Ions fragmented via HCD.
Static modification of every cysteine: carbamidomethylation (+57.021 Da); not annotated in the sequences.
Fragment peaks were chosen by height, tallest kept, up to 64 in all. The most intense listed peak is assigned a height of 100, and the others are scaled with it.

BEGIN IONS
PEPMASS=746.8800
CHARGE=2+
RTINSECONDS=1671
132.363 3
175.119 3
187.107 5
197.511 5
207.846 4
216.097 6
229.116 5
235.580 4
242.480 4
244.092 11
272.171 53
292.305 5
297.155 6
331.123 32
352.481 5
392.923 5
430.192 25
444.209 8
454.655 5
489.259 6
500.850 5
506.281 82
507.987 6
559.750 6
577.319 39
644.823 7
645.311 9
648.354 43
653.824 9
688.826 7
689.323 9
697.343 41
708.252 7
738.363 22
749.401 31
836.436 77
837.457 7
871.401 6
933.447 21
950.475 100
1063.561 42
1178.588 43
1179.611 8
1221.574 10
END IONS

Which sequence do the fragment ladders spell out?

The precursor m/z of 746.8800 at charge 2+ translates to a neutral mass of 1491.745 Da.

y series read C-terminus first; origin at water plus a proton (19.018):
y1 175.119: +156.101 = R
y2 272.171: +97.052 = P
y4 506.281: +234.110 = perhaps A + Y, or F + S, or H + P (order unknown)
y5 577.319: +71.038 = A
y6 648.354: +71.035 = A
y7 749.401: +101.047 = T
y8 836.436: +87.035 = S
y9 950.475: +114.039 = N
y10 1063.561: +113.086 = L/I
y11 1178.588: +115.027 = D
Spacing between the final y ion and MH+: 314.16 = perhaps K + W (order unknown)

The b ladder begins at 1.007 (a proton) and is read from the N-terminus:
b2 187.107: +186.100 = perhaps S + V (order unknown)
b4 430.192: +243.085 = perhaps D + Q, or E + N, or G + W (order unknown)
b 1221.574: +791.382 = a stretch of undetermined residues
Gap from the last b ion to MH+ - H2O: 253.17 = perhaps P + R (order unknown)

Given the precursor mass, the b ion at 187.107 and the y ion at 1178.588 break bonds that are 128.07 apart: Q

What the steps support is [gap 186.100]QDLNSTAA[gap 234.110]PR; they leave the rest open. L stands for leucine or isoleucine, which have the same mass.

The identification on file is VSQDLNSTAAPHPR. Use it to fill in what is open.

VS weighs 186.100, for the gap of 186.100.
PH weighs 234.112, for the gap of 234.110.
Whole peptide: calculated 1491.743 Da, measured 1491.745.

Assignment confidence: near certain
Fragment ions:
m/z 175.119: y1
m/z 187.107: b2
m/z 216.097: internal SQ
m/z 229.116: internal DL
m/z 244.092: internal QD
m/z 272.171: y2
m/z 297.155: b3-H2O
m/z 331.123: internal SQD
m/z 430.192: b4
m/z 444.209: internal SQDL
m/z 489.259: y4-NH3
m/z 506.281: y4
m/z 577.319: y5
m/z 644.823: y12-H2O²⁺
m/z 645.311: y12-NH3²⁺
m/z 648.354: y6
m/z 653.824: y12²⁺
m/z 688.826: y13-NH3²⁺
m/z 689.323: y13-NH3²⁺ 13C
m/z 697.343: y13²⁺
m/z 738.363: prec-NH3²⁺
m/z 749.401: y7
m/z 836.436: y8
m/z 933.447: y9-NH3
m/z 950.475: y9
m/z 1063.561: y10
m/z 1178.588: y11
m/z 1221.574: b12